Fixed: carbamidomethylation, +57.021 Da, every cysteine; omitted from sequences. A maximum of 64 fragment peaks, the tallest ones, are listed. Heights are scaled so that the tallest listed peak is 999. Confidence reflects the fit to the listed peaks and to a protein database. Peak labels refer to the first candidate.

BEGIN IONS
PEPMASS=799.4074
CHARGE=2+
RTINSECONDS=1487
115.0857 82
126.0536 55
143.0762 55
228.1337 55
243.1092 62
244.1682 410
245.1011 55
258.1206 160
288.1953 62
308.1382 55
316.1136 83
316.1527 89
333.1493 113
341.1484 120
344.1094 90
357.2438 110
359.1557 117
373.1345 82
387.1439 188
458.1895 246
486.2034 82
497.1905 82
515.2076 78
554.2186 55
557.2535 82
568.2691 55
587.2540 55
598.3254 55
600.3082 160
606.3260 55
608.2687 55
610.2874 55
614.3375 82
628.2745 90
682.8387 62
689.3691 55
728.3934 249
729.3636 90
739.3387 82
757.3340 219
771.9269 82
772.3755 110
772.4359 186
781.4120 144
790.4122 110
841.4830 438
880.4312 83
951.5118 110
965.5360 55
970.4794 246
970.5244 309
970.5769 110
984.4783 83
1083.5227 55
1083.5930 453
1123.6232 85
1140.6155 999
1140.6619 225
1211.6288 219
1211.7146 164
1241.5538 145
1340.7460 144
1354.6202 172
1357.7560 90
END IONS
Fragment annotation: y2 at 244.1682, y3 at 357.2438, y6 at 728.3934, y7 at 841.4830, y8 at 970.5244, y9 at 1083.5930, y10 at 1140.6155, y11^2 at 606.3260, b4 at 387.1439, b5 at 458.1895, b6 at 515.2076, b8 at 757.3340, b10 at 984.4783, b12 at 1241.5538, b6-H2O at 497.1905, b7-H2O at 610.2874, b8-H2O at 739.3387, a2 at 115.0857, a4 at 359.1557, precursor-H2O^2 at 790.4122, int(LN) at 228.1337, int(NQ) at 243.1092, int(ADE) at 316.1136, int(DEAG) at 373.1345
Peptide call: AADEAGLELNQELPK, 0.99
Calculated mass: 1596.7995 Da | Precursor mass error: +0.5 ppm | Intensity explained: 54% | Bond coverage: 9 of 14 | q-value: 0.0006 | Order not shown by the fragments: A1-E4, Q11-E12, P14-K15

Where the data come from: The origin of the sample is Opisthorchis viverrini. Sample details: material: extracellular vesicles pelleting at 15,000 g (microvesicles); extract: EV cargo (luminal) proteins. Digestion of the proteins employed trypsin. Which instrument? TripleTOF 6600.